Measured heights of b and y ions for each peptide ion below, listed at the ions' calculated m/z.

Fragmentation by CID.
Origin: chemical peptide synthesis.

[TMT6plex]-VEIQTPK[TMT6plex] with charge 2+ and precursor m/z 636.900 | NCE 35
329.239 <25> b1
376.276 <21> y1
458.281 <71> b2
472.784 <5> y6^2
473.328 <100> y2
571.365 <39> b3
574.376 <27> y3
699.424 <45> b4
702.435 <25> y4
800.472 <45> b5
815.519 <35> y5
897.524 <2> b6
944.561 <39> y6

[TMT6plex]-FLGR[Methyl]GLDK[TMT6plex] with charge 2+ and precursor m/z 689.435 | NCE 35
331.208 <3> y4^2
359.234 <4> b4^2
376.276 <86> y1
377.239 <23> b1
444.777 <2> y6^2
490.323 <6> b2
491.303 <4> y2
501.800 <55> b7^2
547.344 <2> b3
604.387 <3> y3
661.408 <57> y4
717.461 <5> b4
774.482 <1> b5
887.566 <2> b6
888.546 <3> y6
1001.630 <4> y7
1002.593 <100> b7

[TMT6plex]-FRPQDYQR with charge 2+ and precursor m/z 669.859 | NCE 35
303.178 <1> y2
377.239 <2> b1
437.243 <7> b5^2
466.241 <99> y3
481.744 <1> y7^2
518.774 <1> b6^2
533.340 <10> b2
581.268 <2> y4
582.804 <8> b7^2
630.393 <2> b3
758.451 <2> b4
806.379 <16> y6
873.478 <100> b5
1036.541 <2> b6
1164.600 <12> b7

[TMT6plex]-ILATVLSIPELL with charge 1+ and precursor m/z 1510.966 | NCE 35
456.338 <4> b2
527.375 <13> b3
628.423 <22> b4
727.492 <52> b5
840.576 <100> b6
927.608 <57> b7
1040.692 <30> b8
1266.787 <13> b10
1379.871 <39> b11

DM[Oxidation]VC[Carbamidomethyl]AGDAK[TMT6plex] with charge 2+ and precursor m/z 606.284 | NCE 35
263.070 <22> b2
345.703 <3> y5^2
362.138 <27> b3
376.276 <68> y1
425.718 <2> y6^2
447.313 <53> y2
475.252 <26> y7^2
522.169 <17> b4
548.770 <19> y8^2
562.340 <52> y3
593.206 <41> b5
619.361 <100> y4
650.227 <8> b6
690.398 <58> y5
765.254 <36> b7
836.291 <36> b8
850.429 <73> y6
949.497 <40> y7

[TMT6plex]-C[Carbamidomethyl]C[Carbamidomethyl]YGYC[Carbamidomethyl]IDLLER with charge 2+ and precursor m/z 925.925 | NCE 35
390.201 <9> b1
417.246 <3> y3
459.739 <5> y7^2
530.330 <84> y4
541.271 <2> y8^2
550.232 <14> b2
569.782 <3> y9^2
645.357 <10> y5
651.313 <2> y10^2
713.295 <15> b3
731.329 <4> y11^2
758.441 <6> y6
770.316 <26> b4
918.471 <6> y7
933.380 <20> b5
1081.535 <9> y8
1093.410 <17> b6
1138.556 <21> y9
1206.494 <11> b7
1301.620 <11> y10
1321.521 <100> b8
1434.605 <13> b9
1461.650 <16> y11
1547.689 <8> b10
1676.732 <15> b11

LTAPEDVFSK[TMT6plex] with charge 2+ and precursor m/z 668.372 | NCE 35
286.176 <2> b3
376.276 <17> y1
412.739 <2> y5^2
463.308 <22> y2
512.271 <3> b5
525.787 <100> y7^2
561.306 <52> y8^2
610.376 <43> y3
611.829 <8> y9^2
627.298 <6> b6
709.445 <9> y4
726.367 <11> b7
824.472 <9> y5
873.435 <8> b8
953.514 <2> y6
960.467 <7> b9
1050.567 <14> y7
1121.604 <2> y8

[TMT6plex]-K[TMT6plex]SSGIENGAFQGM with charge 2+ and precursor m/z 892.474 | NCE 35
482.207 <5> y4
530.824 <12> b6^2
587.428 <22> b1
616.356 <30> b8^2
651.875 <65> b9^2
674.460 <5> b2
724.308 <5> y7
725.409 <62> b10^2
761.492 <10> b3
789.438 <100> b11^2
817.949 <48> b12^2
818.514 <40> b4
853.351 <8> y8
931.598 <12> b5
1060.640 <25> b6
1174.683 <12> b7
1231.705 <8> b8
1302.742 <22> b9
1449.810 <12> b10

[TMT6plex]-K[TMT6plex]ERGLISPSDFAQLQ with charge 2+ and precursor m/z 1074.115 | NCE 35
587.428 <4> b1
606.325 <1> y5
621.900 <2> b7^2
713.943 <3> b9^2
716.471 <4> b2
771.456 <100> b10^2
844.990 <7> b11^2
872.572 <4> b3
880.509 <18> b12^2
905.436 <4> y8
929.593 <2> b4
944.538 <99> b13^2
992.468 <11> y9
1001.080 <63> b14^2
1042.677 <10> b5
1155.761 <12> b6
1242.793 <8> b7
1431.759 <4> y13
1541.905 <10> b10
1560.802 <1> y14
1688.974 <1> b11
1760.011 <3> b12
1888.069 <1> b13

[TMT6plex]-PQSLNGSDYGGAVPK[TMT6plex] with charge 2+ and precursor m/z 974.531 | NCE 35
376.276 <14> y1
455.282 <14> b2
473.328 <100> y2
542.314 <10> b3
572.397 <5> y3
655.398 <10> b4
757.477 <5> y6
769.441 <10> b5
913.494 <5> b7
920.540 <62> y7
1028.521 <52> b8
1179.621 <5> y10
1191.584 <10> b9
1293.664 <5> y11
1305.627 <5> b11
1376.664 <33> b12
1475.733 <76> b13
1493.780 <10> y13

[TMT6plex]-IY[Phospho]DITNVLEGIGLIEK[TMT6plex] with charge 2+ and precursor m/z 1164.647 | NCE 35
343.254 <8> b1
376.276 <54> y1
505.318 <15> y2
586.284 <62> b2
618.402 <15> y3
701.311 <77> b3
731.486 <8> y4
757.953 <46> y12^2
788.508 <100> y5
814.395 <23> b4
901.592 <23> y6
958.613 <100> y7
993.524 <8> y15^2
1029.486 <77> b6
1087.656 <62> y8
1128.554 <69> b7
1200.740 <46> y9
1241.638 <38> b8
1299.808 <8> y10
1370.681 <54> b9
1413.851 <15> y11
1427.702 <23> b10
1514.899 <23> y12
1540.786 <46> b11
1627.983 <31> y13
1710.892 <15> b13
1953.018 <15> b15